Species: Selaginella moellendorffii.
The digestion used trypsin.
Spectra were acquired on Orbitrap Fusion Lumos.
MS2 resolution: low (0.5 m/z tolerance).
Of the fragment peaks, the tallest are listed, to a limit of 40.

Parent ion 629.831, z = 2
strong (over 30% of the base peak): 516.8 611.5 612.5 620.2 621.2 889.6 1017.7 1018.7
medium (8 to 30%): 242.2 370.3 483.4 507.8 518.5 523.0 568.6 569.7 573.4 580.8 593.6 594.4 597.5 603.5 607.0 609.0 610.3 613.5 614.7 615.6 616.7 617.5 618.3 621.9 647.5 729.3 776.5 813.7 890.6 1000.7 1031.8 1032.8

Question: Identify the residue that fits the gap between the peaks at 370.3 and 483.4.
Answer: Spacing 113.1 -> leucine or isoleucine (L/I), residue mass 113.1.

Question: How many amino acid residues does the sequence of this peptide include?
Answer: 10 residues in total.

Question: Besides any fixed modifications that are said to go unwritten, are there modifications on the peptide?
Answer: No modifications to list.

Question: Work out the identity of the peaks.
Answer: y4 518.5 | y5 647.5 | y6 776.5 | y7 889.6 | y8 1017.7 | y9²⁺ 573.4 | b2 242.2 | b3 370.3 | b4 483.4 | b5 612.5 | precursor-H2O²⁺ 621.2 | b5 isotope 613.5 | y7 isotope 890.6 | y8 isotope 1018.7

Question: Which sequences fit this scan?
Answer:
#1 IQQLEEEIEK	99%

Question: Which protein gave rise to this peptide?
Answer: NAB domain-containing protein (SELMODRAFT_183345, D8SWH7), residues 350 to 359.

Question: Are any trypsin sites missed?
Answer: It has none.

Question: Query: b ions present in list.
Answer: b2, b3, b4 and b5.

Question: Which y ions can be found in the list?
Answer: y4, y5, y6, y7, y8 and y9.